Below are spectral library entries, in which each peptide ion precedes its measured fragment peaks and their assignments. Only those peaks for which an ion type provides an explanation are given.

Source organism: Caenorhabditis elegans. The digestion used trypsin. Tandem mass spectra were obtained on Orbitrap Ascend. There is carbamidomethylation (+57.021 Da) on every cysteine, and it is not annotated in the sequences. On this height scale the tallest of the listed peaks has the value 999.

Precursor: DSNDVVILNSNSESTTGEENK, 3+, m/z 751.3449
- 865.3892; 999 "y8"
- 432.1360; 739 "b4"
- 531.2048; 569 "b5"
- 630.2717; 534 "b6"
- 576.2623; 526 "y5"
- 677.3104; 493 "y6"
- 1081.4646; 491 "y10"
- 994.4314; 409 "y9"
- 778.3554; 330 "y7"
- 129.1022; 322 "y1-H2O"
- 755.8342; 315 "y14^2 13C"
- 743.3575; 310 "b7"
- 755.3355; 294 "y14^2"
- 1282.5458; 261 "y12"
- 746.8270; 237 "y14-NH3^2"
- 503.2090; 216 "a5"
- 1195.5050; 201 "y11"
- 261.1557; 201 "y2"
- 1396.5828; 185 "y13"
- 513.1941; 177 "b5-H2O"
- 414.1251; 164 "b4-H2O"
- 202.0821; 163 "int SN"
- 613.2456; 153 "b6-NH3"
- 803.3698; 150 "y15-NH3^2"
- 185.1647; 146 "int VI-CO"
- 228.1340; 145 "int LN"
- 390.1986; 140 "y3"
- 514.1780; 135 "b5-NH3"
- 726.3341; 132 "b7-NH3"
- 317.1092; 129 "b3"
- 856.4424; 129 "b8"
- 811.8788; 128 "y15^2"
- 175.0711; 122 "a2"
- 1379.5535; 121 "y13-NH3"
- 852.9068; 118 "y16-NH3^2"
- 861.4136; 113 "y16^2"
- 690.2855; 111 "y13-NH3^2"
- 213.1596; 105 "int VI"
- 1265.5126; 97 "y12-NH3"
- 725.3483; 95 "b7-H2O"
- 200.1395; 94 "int LN-CO"
- 802.8732; 89 "y15-H2O^2"
- 612.2611; 86 "b6-H2O"
- 329.1452; 86 "int NDV"
- 1492.6521; 83 "y14-NH3"
- 1178.4854; 83 "y11-NH3"
- 299.0987; 77 "b3-H2O"
- 230.0770; 76 "int ND"
Estimated probability: 0.99

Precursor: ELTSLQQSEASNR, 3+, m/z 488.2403
- 447.2310; 999 "y4"
- 663.3058; 962 "y6"
- 175.1189; 797 "y1"
- 576.2733; 570 "y5"
- 791.3635; 498 "y7"
- 376.1939; 478 "y3"
- 215.1390; 362 "a2"
- 774.3406; 192 "y7-NH3"
- 326.1709; 187 "b3-H2O"
- 413.2032; 168 "b4-H2O"
- 526.2896; 165 "b5-H2O"
- 451.2068; 157 "y8-H2O^2"
- 101.0709; 147 "immonium Q"
- 243.1341; 130 "b2"
- 387.1808; 126 "y7-H2O^2"
- 645.2972; 122 "y6-H2O"
- 158.0925; 113 "y1-NH3"
- 225.1234; 111 "b2-H2O"
- 199.0715; 105 "int SE-H2O"
- 430.2297; 100 "int TSLQ"
- 773.3531; 100 "y7-H2O"
- 289.1618; 95 "y2"
- 558.2665; 93 "y5-H2O"
- 102.0551; 89 "a1"
- 217.0823; 89 "int SE"
- 242.1502; 83 "int LQ"
- 919.4219; 79 "y8"
- 431.2129; 75 "b4"
Estimated probability: 0.99

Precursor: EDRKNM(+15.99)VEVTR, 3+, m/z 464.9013
- 458.8981; 999 "parent-H2O^3"
- 504.2776; 732 "y4"
- 443.5688; 618 "parent-CH4SO^3"
- 175.1190; 398 "y1"
- 375.2351; 331 "y3"
- 603.3485; 264 "y5"
- 383.5438; 218 "y9^3"
- 276.1671; 163 "y2"
- 421.8889; 135 "y10^3"
- 486.2669; 123 "y4-H2O"
- 686.3826; 101 "y6-CH4SO"
- 313.6486; 82 "b5-NH3^2"
- 643.3181; 82 "b5"
- 158.0926; 74 "y1-NH3"
- 259.1404; 67 "y2-NH3"
Estimated probability: 0.99

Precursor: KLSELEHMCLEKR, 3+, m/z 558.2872
- 716.3398; 999 "y11^2"
- 772.8806; 725 "y12^2"
- 552.6139; 665 "parent-NH3^3"
- 175.1188; 312 "y1"
- 303.2133; 283 "y2"
- 836.4082; 250 "y6"
- 705.3703; 226 "y5"
- 487.2383; 182 "y7^2"
- 973.4645; 138 "y7"
- 110.0712; 138 "immonium H"
- 685.8221; 95 "b11^2"
- 700.3839; 87 "b6"
- 608.3016; 87 "y9^2"
- 419.2270; 84 "b7^2"
- 545.3391; 74 "y4"
- 418.7093; 67 "y6^2"
- 672.8218; 67 "y10^2"
Estimated probability: 0.99

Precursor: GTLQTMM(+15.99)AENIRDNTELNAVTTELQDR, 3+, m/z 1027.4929
- 862.4270; 999 "y7"
- 1341.6318; 812 "y23^2 13C"
- 961.4971; 599 "y8"
- 1146.5762; 530 "y10"
- 1225.5883; 520 "y21^2 13C"
- 1291.1082; 491 "y22^2 13C"
- 1152.0684; 456 "y20^2 13C"
- 1341.1310; 402 "y23^2"
- 1032.5326; 340 "y9"
- 1259.6484; 325 "y11"
- 254.1499; 318 "b3-H2O"
- 1225.0865; 316 "y21^2"
- 1052.0255; 281 "y18^2 13C"
- 1259.1094; 277 "y22-CH4SO^2 13C"
- 1290.6071; 275 "y22^2"
- 1021.8229; 268 "parent-NH3^3"
- 175.1190; 265 "y1"
- 1151.5676; 252 "y20^2"
- 761.3839; 242 "y6"
- 242.1500; 222 "int LQ"
- 937.9641; 221 "y16^2"
- 1405.6628; 209 "y24^2 13C"
- 1060.9929; 199 "b19^2 13C"
- 1309.1309; 196 "y23-CH4SO^2"
- 1116.0485; 184 "y19^2"
- 1051.5276; 183 "y18^2"
- 531.2889; 159 "y4"
- 1258.6074; 151 "y22-CH4SO^2"
- 1193.0879; 139 "y21-CH4SO^2"
- 1060.4941; 133 "b19^2"
- 1388.6998; 126 "y12"
- 660.3318; 125 "y5"
- 1110.5276; 121 "b20^2 13C"
- 1332.6250; 111 "y23-NH3^2"
- 1021.4890; 100 "parent-H2O^3"
- 994.5067; 99 "y17^2"
- 614.2972; 90 "b6-H2O"
- 400.2194; 89 "b4"
- 418.2043; 83 "y3"
- 483.2562; 82 "b5-H2O"
- 1206.5516; 81 "b11"
- 501.2667; 80 "b5"
- 1101.5159; 79 "b20-NH3^2"
- 1405.1669; 73 "y24^2"
- 1143.0542; 69 "y20-NH3^2"
- 967.9503; 67 "b17^2"
- 959.4468; 65 "b17-NH3^2"
- 1216.5760; 65 "y21-NH3^2"
- 1282.0992; 62 "y22-NH3^2"
- 290.1459; 62 "y2"
- 382.2083; 61 "b4-H2O"
- 1110.0302; 60 "b20^2"
- 1107.5417; 58 "y19-NH3^2"
Estimated probability: 0.99

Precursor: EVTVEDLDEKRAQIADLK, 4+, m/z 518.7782
- 260.1970; 999 "y2"
- 201.1234; 899 "a2"
- 822.4337; 875 "y14^2"
- 548.6253; 828 "y14^3"
- 615.3304; 514 "y16^3"
- 581.6480; 444 "y15^3"
- 757.9125; 294 "y13^2"
- 129.1023; 270 "y1-H2O"
- 312.1556; 240 "b3-H2O"
- 147.1128; 211 "y1"
- 643.8574; 190 "y11^2"
- 700.3985; 164 "y12^2"
- 229.1183; 161 "b2"
- 461.7498; 157 "y16^4"
- 211.1079; 155 "b2-H2O"
- 505.6110; 147 "y13^3"
- 462.0009; 129 "y16^4 13C"
- 813.4290; 125 "y14-H2O^2"
- 586.3455; 104 "y10^2"
- 467.2686; 93 "y12^3"
- 521.8232; 90 "y9^2"
- 242.1865; 81 "y2-H2O"
- 245.0771; 70 "int ED"
- 130.0863; 70 "y1-NH3"
- 871.9648; 57 "y15^2"
- 391.2304; 50 "y10^3"
Estimated probability: 0.99